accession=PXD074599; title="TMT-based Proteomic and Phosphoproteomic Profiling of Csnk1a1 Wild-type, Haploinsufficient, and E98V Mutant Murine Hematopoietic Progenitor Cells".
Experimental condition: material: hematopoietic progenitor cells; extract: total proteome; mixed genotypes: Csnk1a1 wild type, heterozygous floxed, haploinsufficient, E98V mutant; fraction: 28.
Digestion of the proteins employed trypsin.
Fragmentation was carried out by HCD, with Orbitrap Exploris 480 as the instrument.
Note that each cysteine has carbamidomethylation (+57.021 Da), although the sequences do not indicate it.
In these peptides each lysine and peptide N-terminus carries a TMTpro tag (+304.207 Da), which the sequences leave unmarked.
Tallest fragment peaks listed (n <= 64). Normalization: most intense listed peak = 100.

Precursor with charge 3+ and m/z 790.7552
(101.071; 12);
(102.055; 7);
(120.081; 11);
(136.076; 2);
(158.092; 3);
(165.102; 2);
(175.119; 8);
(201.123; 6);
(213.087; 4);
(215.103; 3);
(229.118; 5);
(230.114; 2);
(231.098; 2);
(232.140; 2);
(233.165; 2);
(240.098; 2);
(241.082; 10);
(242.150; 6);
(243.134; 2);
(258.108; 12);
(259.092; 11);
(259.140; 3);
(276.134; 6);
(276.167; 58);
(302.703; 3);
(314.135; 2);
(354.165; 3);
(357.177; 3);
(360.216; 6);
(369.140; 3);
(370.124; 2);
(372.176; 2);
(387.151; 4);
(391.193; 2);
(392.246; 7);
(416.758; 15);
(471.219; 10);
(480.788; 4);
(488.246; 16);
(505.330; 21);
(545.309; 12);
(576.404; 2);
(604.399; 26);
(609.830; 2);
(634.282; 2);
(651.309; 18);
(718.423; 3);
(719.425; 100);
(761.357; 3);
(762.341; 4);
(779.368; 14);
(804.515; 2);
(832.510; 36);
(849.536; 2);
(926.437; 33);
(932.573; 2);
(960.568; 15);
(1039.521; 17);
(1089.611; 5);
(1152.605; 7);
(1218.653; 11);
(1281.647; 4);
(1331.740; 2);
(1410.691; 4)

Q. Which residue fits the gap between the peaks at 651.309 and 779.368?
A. Gap 128.059: glutamine (Q), residue mass 128.059.

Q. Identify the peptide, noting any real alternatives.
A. SLVDLQEELLFQYPDTR
Est. probability: 99%
Competing matches: n/a

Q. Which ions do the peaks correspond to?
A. 719.425 is b(4); 276.167 is y(2); 832.510 is b(5); 926.437 is y(7); 604.399 is b(3); 505.330 is b(2); 651.309 is y(5); 1039.521 is y(8); 488.246 is y(4); 960.568 is b(6); 779.368 is y(6); 258.108 is int(QE); 101.071 is immonium Q; 120.081 is immonium F; 259.092 is int(EE); 1218.653 is b(8); 241.082 is int(EE-H2O); 471.219 is y(4)-NH3; 175.119 is y(1); 392.246 is b(1); 102.055 is immonium E; 1152.605 is y(9); 242.150 is int(LQ); 201.123 is int(DL-CO); 276.134 is int(FQ); 1089.611 is b(7); 229.118 is int(DL); 1281.647 is y(10); 1410.691 is y(11); 213.087 is int(PD); 387.151 is int(QEE); 762.341 is y(6)-NH3; 215.103 is int(VD); 369.140 is int(QEE-H2O); 259.140 is y(2)-NH3; 357.177 is int(DLQ); 354.165 is int(EEL-H2O); 761.357 is y(6)-H2O; 158.092 is y(1)-NH3; 804.515 is a(5); 240.098 is int(QE-H2O); 634.282 is y(5)-NH3; 391.193 is y(3); 576.404 is a(3); 243.134 is int(EL); 136.076 is immonium Y; 231.098 is int(EE-CO); 314.135 is int(PDT); 1331.740 is b(9); 230.114 is int(QE-CO); 932.573 is a(6); 372.176 is int(EEL)

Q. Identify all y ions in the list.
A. y1, y2, y3, y4, y5, y6, y7, y8, y9, y10 and y11.

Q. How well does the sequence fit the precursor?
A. m/z calculated: 790.7553. Resulting error: -0.1 ppm.

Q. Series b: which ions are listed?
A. b1, b2, b3, b4, b5, b6, b7, b8 and b9.

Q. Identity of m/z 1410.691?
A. The signal at m/z 1410.691 is annotated y(11): the last 11 residues (EELLFQYPDTR), charge 1+.